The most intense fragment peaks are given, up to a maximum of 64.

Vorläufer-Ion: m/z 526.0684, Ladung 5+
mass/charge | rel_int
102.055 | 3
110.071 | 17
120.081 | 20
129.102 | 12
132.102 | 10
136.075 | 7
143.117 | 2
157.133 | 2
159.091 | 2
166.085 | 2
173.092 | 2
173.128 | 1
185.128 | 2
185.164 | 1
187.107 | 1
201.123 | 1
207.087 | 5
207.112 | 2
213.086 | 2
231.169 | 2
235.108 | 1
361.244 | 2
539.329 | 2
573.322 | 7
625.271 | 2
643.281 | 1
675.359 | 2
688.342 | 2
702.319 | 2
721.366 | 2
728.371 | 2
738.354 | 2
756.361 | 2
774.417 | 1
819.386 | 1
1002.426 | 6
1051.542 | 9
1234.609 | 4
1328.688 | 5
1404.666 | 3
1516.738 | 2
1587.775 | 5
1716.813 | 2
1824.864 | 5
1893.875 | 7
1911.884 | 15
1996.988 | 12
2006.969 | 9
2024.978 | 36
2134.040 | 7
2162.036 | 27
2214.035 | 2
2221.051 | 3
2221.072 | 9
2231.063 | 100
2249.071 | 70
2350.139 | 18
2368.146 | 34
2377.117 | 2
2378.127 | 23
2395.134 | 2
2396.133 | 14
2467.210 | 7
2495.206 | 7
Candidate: FRGGEKVGEHNGGRDLDSLHSFVL
Estimated confidence: 90%
Could also be: n/a
PTMs: none
Formula: C114H176N36O36
Calculated monoisotopic mass: 2625.3048 Da
Precursor mass error: +0.3 ppm
Bond coverage: 9 of 23
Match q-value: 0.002
Organism: Mus musculus
Fragment matches: 2231.06 = b21-H2O+, 2249.07 = b21+, 2024.98 = b19+, 2368.15 = a22+, 2162.04 = b20+, 2378.13 = b22-H2O+, 120.08 = immonium F, 110.07 = immonium H, 1911.88 = b18+, 2396.13 = b22+, 1996.99 = a19+, 132.10 = y1+, 2006.97 = b19-H2O+, 2221.07 = a21+, 2134.04 = a20+, 2467.21 = a23+, 2495.21 = b23+, 1893.88 = b18-H2O+, 1824.86 = b17+, 102.06 = immonium E, 207.11 = int. SF-CO, 231.17 = y2+, 675.36 = b6+, 774.42 = b7+, 173.13 = int. SL-CO, 235.11 = int. SF, 201.12 = int. SL

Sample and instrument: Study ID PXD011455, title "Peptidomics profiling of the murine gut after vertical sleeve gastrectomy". This one is from Mus musculus. The samples were not digested with a protease. The data come from Q Exactive.